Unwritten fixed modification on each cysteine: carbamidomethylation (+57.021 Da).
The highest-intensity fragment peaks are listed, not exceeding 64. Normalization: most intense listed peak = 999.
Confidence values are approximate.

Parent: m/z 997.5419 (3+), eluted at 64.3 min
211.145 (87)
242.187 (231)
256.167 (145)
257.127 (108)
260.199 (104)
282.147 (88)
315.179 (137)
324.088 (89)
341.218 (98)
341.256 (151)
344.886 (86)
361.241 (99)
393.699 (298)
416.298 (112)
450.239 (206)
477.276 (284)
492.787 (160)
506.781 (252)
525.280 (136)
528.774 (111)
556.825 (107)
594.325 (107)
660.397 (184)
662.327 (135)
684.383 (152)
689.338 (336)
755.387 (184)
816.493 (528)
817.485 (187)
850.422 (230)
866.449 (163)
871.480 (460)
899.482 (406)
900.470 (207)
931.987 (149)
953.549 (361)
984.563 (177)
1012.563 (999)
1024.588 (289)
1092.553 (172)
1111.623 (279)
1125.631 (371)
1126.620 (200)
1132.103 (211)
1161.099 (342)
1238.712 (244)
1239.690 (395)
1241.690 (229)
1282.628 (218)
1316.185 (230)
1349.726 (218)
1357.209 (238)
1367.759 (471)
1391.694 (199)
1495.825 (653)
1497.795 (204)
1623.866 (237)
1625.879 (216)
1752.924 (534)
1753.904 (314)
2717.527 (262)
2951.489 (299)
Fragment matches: int. PL = 211.15, y(2)-H2O = 242.19, int. QGA = 257.13, y(2) = 260.20, b(3) = 315.18, int. IVQ = 341.22, y(3) = 361.24, b(7)^2 = 393.70, b(8)^2 = 450.24, y(9)^2 = 477.28, b(9)^2 = 506.78, y(6) = 660.40, b(13)^2 = 684.38, b(6) = 689.34, y(8) = 816.49, a(8) = 871.48, b(8) = 899.48, y(20)-NH3^2 = 931.99, y(9) = 953.55, a(9) = 984.56, b(9) = 1012.56, y(10) = 1024.59, b(10) = 1111.62, y(11) = 1125.63, y(12) = 1238.71, b(11) = 1239.69, b(13)-H2O = 1349.73, b(28)-H2O^2 = 1357.21, b(13) = 1367.76, b(15) = 1495.83, b(17) = 1623.87, b(18) = 1752.92
Rank 1: TGRYPNPLIVQGAGAGAEITAHGVLADTIK (firm, 99%)
Elemental formula: C132H216N38O41; Calculated monoisotopic mass: 2989.5985 Da; Error: +1.8 ppm; Intensity explained: 64%; Backbone bonds with an ion: 18 of 29; Source protein: Homoserine dehydrogenase (HOM6, Q5AIA2); Organism: Candida albicans; Neutral mass: 2989.604 Da

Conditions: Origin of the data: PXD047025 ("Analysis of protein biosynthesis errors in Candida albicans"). Organism: Candida albicans. The sample: strain: T0; genotype: wild type; material: cells; medium: YPD; time: exponential phase (OD 1.0-1.5). The protease here was trypsin. The instrument used was Q Exactive.